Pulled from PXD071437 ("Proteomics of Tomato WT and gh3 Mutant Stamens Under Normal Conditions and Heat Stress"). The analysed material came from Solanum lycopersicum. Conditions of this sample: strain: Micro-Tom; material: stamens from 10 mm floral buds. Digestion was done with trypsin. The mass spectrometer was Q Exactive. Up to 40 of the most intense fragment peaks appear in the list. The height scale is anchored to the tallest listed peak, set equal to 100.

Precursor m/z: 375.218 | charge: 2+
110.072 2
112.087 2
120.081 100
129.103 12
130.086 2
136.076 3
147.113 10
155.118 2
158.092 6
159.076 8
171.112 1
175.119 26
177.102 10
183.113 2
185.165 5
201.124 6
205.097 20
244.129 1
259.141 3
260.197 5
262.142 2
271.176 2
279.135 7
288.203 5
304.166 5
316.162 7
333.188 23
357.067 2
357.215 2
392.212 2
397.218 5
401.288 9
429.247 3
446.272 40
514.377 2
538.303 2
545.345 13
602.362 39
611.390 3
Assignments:
* 175.119 = y1
* 333.188 = y3
* 446.272 = y4
* 545.345 = y5
* 602.362 = y6
* 205.097 = b2
* 304.166 = b3
* 158.092 = y1-NH3
* 259.141 = y2-NH3
* 316.162 = y3-NH3
* 429.247 = y4-NH3
* 177.102 = a2
* 159.076 = internal-GT
* 171.112 = internal-LG
* 112.087 = R-NH3 immonium
* 120.081 = F immonium
Best candidate: FGVLGTR, probability 0.99
Elemental formula: C34H56N10O9; Calculated monoisotopic mass: 748.4232 Da; Bonds covered: 5 of 6; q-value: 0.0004; Order not shown by the fragments: G5-T6